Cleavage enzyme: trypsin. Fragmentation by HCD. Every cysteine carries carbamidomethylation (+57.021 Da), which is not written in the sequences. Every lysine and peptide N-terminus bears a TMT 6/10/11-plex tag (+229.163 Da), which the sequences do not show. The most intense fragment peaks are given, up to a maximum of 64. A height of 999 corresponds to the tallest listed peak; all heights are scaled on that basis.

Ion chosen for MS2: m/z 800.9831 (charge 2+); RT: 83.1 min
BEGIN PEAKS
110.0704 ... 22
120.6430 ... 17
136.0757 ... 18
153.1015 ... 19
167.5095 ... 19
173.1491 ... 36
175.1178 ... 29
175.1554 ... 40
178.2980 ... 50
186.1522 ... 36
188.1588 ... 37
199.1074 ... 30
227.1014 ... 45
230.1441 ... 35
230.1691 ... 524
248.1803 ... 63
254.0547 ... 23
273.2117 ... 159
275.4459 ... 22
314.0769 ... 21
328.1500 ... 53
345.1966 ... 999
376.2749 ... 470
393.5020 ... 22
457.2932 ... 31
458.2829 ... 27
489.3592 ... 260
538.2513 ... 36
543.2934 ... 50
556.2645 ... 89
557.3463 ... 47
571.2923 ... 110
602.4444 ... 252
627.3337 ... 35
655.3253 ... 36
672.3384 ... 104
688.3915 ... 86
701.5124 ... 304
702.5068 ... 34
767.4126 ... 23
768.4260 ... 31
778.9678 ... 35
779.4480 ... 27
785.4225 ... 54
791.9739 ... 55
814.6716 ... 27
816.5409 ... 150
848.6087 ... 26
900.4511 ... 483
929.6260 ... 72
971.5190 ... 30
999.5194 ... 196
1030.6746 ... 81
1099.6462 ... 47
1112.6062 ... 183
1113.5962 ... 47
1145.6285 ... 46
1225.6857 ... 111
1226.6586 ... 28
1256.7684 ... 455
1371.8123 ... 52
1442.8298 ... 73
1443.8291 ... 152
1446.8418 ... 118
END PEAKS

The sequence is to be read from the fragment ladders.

The precursor has m/z 800.9831 and charge 2+, which gives a neutral mass of 1599.952 Da.

y-ion series, C-terminus onward, starting at 19.018 (water plus a proton):
y1 376.2749: +357.2571 = K(+229.16)
y2 489.3592: +113.0843 = L/I
y3 602.4444: +113.0852 = L/I
y4 701.5124: +99.0680 = V
y5 816.5409: +115.0285 = D
y6 929.6260: +113.0851 = L/I
y7 1030.6746: +101.0486 = T
y9 1256.7684: +226.0938 = a gap consistent with E + P
Intact peptide (MH+) less the final y ion: 344.19 = D with the terminal +229.16

The b ions, taken from the N-terminus, build up from a proton (1.007):
b1 345.1966: +344.1893 = D with the terminal +229.16
b3 571.2923: +226.0957 = a gap consistent with E + P
b4 672.3384: +101.0461 = T
b5 785.4225: +113.0841 = L/I
b6 900.4511: +115.0286 = D
b7 999.5194: +99.0683 = V
b8 1112.6062: +113.0868 = L/I
b9 1225.6857: +113.0795 = L/I
Remainder from the last b ion to MH+ minus water: 357.26 = K(+229.16)

Combined: D[226.0957]TLDVLLK. These steps give only the mass of each gap. Read L as L or I.

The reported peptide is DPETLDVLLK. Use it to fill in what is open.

Gap 226.0957 -> PE (226.095)
Total: 1599.949 Da calculated, 1599.952 Da from the precursor.

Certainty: 99%
Fragment annotation:
ion	m/z
y1	376.2749
y2	489.3592
y3	602.4444
y4	701.5124
y5	816.5409
y6	929.6260
y7	1030.6746
y9	1256.7684
b1	345.1966
b3	571.2923
b4	672.3384
b5	785.4225
b6	900.4511
b7	999.5194
b8	1112.6062
b9	1225.6857
b5-H2O	767.4126
a3	543.2934
a7	971.5190
prec-H2O++	791.9739
int. PE-CO	199.1074
int. PE	227.1014
int. PET	328.1500
int. PETLD	556.2645
int. PETLDV	655.3253
tag ion	230.1691